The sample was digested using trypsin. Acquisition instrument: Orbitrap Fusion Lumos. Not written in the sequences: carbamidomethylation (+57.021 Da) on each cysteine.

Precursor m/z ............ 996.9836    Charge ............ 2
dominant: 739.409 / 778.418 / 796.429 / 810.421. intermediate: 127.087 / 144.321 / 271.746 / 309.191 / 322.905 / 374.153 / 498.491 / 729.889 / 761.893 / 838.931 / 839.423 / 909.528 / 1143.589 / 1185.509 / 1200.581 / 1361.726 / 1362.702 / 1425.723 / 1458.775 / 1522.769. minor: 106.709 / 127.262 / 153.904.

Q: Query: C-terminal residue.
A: Arginine (R).

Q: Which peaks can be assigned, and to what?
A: 374.153: b4; 729.889: y14-CH4SO^2; 739.409: y6; 761.893: y14^2; 778.418: y7-H2O; 796.429: y7; 810.421: y15^2; 838.931: y16^2; 909.528: y8; 1143.589: y10; 1200.581: y11; 1361.726: y13-CH4SO; 1425.723: y13; 1458.775: y14-CH4SO; 1522.769: y14

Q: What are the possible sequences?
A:
  GMQGPPPQGSM[+15.9949]LGPPQELR | 0.99

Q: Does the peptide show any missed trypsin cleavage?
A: Zero missed sites.

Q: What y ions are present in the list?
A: y6, y7, y8, y10, y11, y13, y14, y15 and y16.